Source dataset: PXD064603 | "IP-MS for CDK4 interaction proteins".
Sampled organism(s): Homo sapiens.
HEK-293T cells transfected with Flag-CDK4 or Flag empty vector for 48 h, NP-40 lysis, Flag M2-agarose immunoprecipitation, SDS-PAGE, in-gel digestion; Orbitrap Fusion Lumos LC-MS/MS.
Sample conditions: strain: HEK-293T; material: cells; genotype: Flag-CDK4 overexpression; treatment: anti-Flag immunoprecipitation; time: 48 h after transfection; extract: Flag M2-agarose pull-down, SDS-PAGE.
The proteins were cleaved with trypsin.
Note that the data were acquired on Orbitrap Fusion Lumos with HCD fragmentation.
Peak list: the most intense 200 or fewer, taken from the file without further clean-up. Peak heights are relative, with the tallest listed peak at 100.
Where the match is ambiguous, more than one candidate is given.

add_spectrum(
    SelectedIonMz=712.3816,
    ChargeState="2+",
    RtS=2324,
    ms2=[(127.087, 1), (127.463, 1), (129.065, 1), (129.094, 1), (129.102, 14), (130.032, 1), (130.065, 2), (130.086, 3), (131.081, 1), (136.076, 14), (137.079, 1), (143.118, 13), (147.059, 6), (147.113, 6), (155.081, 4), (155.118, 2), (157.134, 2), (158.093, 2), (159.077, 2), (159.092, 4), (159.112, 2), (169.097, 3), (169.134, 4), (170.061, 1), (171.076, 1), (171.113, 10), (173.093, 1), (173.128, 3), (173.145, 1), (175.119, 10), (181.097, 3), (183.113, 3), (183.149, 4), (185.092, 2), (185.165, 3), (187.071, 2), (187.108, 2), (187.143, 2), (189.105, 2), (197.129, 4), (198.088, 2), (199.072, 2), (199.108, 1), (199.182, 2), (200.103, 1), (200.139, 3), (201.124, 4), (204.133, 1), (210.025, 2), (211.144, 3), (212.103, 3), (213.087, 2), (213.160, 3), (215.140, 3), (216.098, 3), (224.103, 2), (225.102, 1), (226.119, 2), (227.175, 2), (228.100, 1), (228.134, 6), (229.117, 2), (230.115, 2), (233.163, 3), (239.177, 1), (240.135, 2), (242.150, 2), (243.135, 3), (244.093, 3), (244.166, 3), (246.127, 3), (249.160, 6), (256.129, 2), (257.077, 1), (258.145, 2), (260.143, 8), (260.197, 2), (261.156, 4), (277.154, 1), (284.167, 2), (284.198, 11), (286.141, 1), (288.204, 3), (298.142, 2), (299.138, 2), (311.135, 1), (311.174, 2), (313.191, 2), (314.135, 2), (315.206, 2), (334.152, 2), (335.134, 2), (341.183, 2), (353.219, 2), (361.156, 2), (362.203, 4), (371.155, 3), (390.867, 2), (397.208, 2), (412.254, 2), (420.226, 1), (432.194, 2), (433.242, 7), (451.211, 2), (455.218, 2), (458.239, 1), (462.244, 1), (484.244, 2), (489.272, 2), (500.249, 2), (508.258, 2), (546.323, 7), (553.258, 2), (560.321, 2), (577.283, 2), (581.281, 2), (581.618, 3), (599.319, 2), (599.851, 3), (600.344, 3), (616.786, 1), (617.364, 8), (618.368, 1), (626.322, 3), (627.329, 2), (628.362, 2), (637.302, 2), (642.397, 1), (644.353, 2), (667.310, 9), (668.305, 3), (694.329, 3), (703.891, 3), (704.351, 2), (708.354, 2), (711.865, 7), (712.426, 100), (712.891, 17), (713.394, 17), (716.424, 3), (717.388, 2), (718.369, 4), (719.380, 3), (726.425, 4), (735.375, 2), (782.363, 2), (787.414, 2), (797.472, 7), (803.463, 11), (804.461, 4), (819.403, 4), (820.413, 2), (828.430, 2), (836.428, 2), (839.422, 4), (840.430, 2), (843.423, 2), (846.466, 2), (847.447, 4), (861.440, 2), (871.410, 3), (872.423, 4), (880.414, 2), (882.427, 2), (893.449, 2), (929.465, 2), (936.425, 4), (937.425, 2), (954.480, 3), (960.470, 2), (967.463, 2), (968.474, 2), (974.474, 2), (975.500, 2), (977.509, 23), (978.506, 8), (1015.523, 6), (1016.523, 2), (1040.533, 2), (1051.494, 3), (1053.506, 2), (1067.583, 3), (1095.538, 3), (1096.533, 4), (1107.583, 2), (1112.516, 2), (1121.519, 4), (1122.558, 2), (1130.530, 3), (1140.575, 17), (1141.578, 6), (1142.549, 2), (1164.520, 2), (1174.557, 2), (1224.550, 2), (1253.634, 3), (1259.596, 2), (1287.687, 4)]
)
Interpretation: GILYC(pam)SVALATNK (90%)
Modified residues: propionamide on C5
Chemical formula: C63H106N16O19S
Share of listed intensity explained: 26%
Order taken from the database: G1-I2
Labelled peaks: 977.509 = y9, 1140.575 = y10, 136.076 = imm. Y, 129.102 = y1-H2O, 143.118 = a2, 803.463 = y8, 284.198 = b3, 171.113 = b2, 617.364 = y6, 978.506 = y9 isotope, 546.323 = y5, 433.242 = y4, 147.113 = y1, 1141.578 = y10 isotope, 804.461 = y8 isotope, 261.156 = y2, 362.203 = y3, 716.424 = y7, 130.086 = y1-NH3, 600.344 = y6-NH3, 960.470 = y9-NH3, 240.135 = int(SVA-H2O), 361.156 = int(C(pam)SV), 1122.558 = y10-H2O, 432.194 = int(C(pam)SVA), 258.145 = int(SVA), 618.368 = y6 isotope, 137.079 = imm. Y isotope